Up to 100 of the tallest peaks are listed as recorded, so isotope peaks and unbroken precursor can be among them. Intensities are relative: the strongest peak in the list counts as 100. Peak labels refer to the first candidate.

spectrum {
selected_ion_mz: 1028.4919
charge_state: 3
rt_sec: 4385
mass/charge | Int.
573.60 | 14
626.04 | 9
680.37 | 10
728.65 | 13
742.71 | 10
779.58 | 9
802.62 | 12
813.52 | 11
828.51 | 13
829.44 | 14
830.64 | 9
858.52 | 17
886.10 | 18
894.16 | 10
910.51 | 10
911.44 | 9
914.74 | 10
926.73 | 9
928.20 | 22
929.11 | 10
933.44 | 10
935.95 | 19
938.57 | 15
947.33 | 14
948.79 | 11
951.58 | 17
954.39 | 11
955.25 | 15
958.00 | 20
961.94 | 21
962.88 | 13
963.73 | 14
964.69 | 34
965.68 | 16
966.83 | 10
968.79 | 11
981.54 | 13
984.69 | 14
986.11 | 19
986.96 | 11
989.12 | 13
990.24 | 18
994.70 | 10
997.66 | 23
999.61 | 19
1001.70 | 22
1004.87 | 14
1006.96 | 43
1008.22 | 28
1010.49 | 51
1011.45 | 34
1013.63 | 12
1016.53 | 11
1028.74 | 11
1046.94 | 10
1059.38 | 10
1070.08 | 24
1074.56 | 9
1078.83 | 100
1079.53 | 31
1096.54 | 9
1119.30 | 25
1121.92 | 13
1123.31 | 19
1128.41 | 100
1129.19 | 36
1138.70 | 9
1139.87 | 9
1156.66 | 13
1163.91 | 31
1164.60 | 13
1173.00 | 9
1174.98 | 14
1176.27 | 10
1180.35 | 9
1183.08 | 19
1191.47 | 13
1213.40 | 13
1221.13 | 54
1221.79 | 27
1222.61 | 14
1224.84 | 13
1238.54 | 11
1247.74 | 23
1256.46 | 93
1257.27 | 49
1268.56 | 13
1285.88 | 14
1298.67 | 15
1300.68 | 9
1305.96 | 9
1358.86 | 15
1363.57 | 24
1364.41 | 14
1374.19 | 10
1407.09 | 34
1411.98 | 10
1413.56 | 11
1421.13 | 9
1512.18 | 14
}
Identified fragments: y6 = 680.37; y7 = 779.58; y9 = 951.58; y18(2+) = 935.95; y19(2+) = 964.69; y21(2+) = 1078.83; y22(2+) = 1128.41; y23(2+) = 1163.91; y25(2+) = 1256.46; y26(2+) = 1305.96; y28(2+) = 1407.09; b9 = 829.44; b12 = 1156.66; b9 iso1 = 830.64
Interpretation: AEASDVANAVLDGTDAVM[Oxidation]LSGETAVGDHPVR 90%
PTMs: oxidation on M18; Elemental formula: C127H207N37O50S; Theoretical neutral mass: 3082.4513 Da; Precursor error: +0.8 ppm; Cleavages seen: 11 of 30; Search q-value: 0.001; From protein: Pyruvate kinase (pyk, A0A8T5CDJ1); Location: 286-316; Taxon: Haloferax volcanii; Observed mass: 3082.454 Da; Residues whose order the peaks leave open: A1-A3, S4-D5, A7-N8, L11-D12, T14-E22, T23-A24, G26-R31

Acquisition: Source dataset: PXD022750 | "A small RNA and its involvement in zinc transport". Sample: Haloferax volcanii. Cells lysed by sonication; cytosolic and membrane fractions separated by ultracentrifugation; 20 µg protein by 1D SDS-PAGE, 10 gel slices, in-gel trypsin digestion; C18 nano-LC (EASY-nLC II), 86 min gradient, LTQ Orbitrap Velos Pro, label-free. Sample conditions: strain: H66; genotype: wild type; material: cells; extract: cytosolic fraction; medium: Hv-Ca medium with uracil; time: exponential phase (OD650 0.6-0.74). Enzyme: trypsin. Acquisition details: instrument LTQ Orbitrap Velos, fragmentation CID. Expect fragment mass errors of up to 0.5 m/z.